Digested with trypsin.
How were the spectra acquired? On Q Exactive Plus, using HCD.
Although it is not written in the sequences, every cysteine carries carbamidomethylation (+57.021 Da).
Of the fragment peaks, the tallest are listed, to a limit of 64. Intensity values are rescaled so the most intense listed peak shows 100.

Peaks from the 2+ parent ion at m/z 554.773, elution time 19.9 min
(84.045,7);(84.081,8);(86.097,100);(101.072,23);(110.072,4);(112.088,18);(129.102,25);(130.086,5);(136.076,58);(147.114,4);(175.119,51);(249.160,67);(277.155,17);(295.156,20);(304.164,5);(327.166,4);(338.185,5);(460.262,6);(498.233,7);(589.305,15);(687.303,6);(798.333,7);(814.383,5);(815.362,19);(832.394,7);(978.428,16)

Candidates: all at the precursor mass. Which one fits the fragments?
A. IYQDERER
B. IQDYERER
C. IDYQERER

A.

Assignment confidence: 99%
Fragment matches: 175.119 [y1], 304.164 [y2], 460.262 [y3], 589.305 [y4], 295.156 [y4++], 832.394 [y6], 498.233 [y7++], 277.155 [b2], 687.303 [y5-NH3], 814.383 [y6-H2O], 815.362 [y6-NH3], 978.428 [y7-NH3], 249.160 [a2], 84.045 [imm(E-H2O)], 86.097 [imm(L/I)], 101.072 [imm(Q)], 112.088 [imm(R-NH3)], 136.076 [imm(Y)]